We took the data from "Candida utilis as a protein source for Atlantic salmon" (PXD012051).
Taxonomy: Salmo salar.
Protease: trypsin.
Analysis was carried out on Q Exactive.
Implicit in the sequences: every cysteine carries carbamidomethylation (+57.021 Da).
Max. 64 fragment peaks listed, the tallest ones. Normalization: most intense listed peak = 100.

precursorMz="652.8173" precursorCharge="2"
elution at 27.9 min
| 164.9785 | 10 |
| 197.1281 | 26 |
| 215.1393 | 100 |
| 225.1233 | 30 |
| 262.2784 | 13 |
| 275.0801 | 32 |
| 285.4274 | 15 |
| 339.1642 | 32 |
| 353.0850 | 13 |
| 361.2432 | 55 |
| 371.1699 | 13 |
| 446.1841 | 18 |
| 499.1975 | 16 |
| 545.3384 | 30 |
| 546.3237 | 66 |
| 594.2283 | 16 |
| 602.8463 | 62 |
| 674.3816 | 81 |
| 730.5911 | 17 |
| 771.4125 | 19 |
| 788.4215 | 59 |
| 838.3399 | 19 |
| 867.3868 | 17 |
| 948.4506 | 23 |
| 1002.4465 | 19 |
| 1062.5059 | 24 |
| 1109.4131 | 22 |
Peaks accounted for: 361.2432 [y3]; 546.3237 [y5]; 674.3816 [y7]; 788.4215 [y8]; 948.4506 [y9]; 1062.5059 [y10]; 225.1233 [b2-H2O]; 339.1642 [b3-H2O]; 499.1975 [b4-H2O]; 215.1393 [a2]; 275.0801 [NC internal]
Matches:
1) ELNCNGAGQTIK, probability 0.99
Modifications: only the fixed ones | Elemental formula: C52H89N17O20S | Calculated monoisotopic mass: 1303.6190 Da | Mass error: +0.8 ppm | Matched intensity: 61% | Backbone bonds with an ion: 6 of 11 | Neutral mass: 1303.620 Da